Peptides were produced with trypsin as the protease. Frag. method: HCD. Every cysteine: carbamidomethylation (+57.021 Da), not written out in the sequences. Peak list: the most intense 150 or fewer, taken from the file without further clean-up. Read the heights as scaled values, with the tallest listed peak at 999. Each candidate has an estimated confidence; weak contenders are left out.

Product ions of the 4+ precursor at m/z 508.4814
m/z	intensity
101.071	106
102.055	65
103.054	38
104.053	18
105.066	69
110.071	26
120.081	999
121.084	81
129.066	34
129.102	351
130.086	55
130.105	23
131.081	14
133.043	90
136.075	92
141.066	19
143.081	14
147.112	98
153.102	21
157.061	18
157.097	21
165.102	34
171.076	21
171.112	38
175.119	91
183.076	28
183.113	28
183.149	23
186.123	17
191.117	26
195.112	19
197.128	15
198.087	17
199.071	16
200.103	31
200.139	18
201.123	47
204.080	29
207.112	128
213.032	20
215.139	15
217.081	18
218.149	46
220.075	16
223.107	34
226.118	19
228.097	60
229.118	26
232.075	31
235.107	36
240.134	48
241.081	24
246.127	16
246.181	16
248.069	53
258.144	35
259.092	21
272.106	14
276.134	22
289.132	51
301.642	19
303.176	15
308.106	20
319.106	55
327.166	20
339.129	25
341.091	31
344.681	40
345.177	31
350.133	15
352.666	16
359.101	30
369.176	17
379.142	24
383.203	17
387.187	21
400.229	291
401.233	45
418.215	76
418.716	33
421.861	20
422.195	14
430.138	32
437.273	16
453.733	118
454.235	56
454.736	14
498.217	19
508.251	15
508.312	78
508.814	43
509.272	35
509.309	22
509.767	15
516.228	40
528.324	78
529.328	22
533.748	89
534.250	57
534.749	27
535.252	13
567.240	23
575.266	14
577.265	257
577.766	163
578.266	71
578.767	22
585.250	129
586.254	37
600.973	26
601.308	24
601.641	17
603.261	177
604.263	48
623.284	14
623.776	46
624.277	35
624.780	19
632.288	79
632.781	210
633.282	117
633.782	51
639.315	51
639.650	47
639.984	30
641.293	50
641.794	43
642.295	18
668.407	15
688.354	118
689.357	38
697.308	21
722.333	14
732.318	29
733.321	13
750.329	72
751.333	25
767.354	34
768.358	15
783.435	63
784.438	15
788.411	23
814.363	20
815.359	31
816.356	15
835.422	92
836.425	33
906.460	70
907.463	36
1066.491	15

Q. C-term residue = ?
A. R, arginine.

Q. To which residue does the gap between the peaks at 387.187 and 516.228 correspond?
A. Gap 129.041: glutamate (E), residue mass 129.043.

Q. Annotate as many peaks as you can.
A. 175.119: y1 +R; 303.176: y2 +Q; 400.229: y3 +P; 528.324: y4 +K; 688.354: y5 +C; 344.681: y5²⁺; 835.422: y6 +F; 418.215: y6²⁺; 906.460: y7 +A; 453.733: y7²⁺; 1066.491: y8 +C; 533.748: y8²⁺; 577.265: y9²⁺ +S; 641.293: y10²⁺ +Q; 258.144: b2 +KE; 387.187: b3 +E; 516.228: b4 +E; 603.261: b5 +S; 750.329: b6 +F; 383.203: y3-NH3; 632.288: y10-H2O²⁺; 632.781: y10-NH3²⁺; 240.134: b2-H2O; 369.176: b3-H2O; 498.217: b4-H2O; 585.250: b5-H2O; 732.318: b6-H2O; 575.266: a5; 722.333: a6; 199.071: internal-ES-H2O; 204.080: internal-CA-CO; 207.112: internal-SF-CO; 217.081: internal-ES; 220.075: internal-SC-CO; 226.118: internal-PQ; 232.075: internal-CA; 235.107: internal-SF; 241.081: internal-EE-H2O; 248.069: internal-SC; 259.092: internal-EE; 276.134: internal-FQ; 289.132: internal-CK; 308.106: internal-FC; 319.106: internal-SCA; 379.142: internal-CAF; 101.071: imm Q; 102.055: imm E; 120.081: imm F; 133.043: imm C(cam); 121.084: imm F+i; 401.233: y3+i; 418.716: y6²⁺+i; 454.235: y7²⁺+i; 454.736: y7²⁺+2i; 529.328: y4+i; 534.250: y8²⁺+i; 534.749: y8²⁺+2i; 535.252: y8²⁺+3i; 577.766: y9²⁺+i; 578.266: y9²⁺+2i; 578.767: y9²⁺+3i; 586.254: b5-H2O+i; 604.263: b5+i; 633.282: y10-NH3²⁺+i; 633.782: y10-NH3²⁺+2i; 641.794: y10²⁺+i; 642.295: y10²⁺+2i; 689.357: y5+i; 733.321: b6-H2O+i; 751.333: b6+i; 836.425: y6+i; 907.463: y7+i

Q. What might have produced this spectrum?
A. KEEESFQSCAFCKPQR, almost certain

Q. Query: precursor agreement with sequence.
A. With a calculated m/z of 508.4819, the error comes to -1.0 ppm.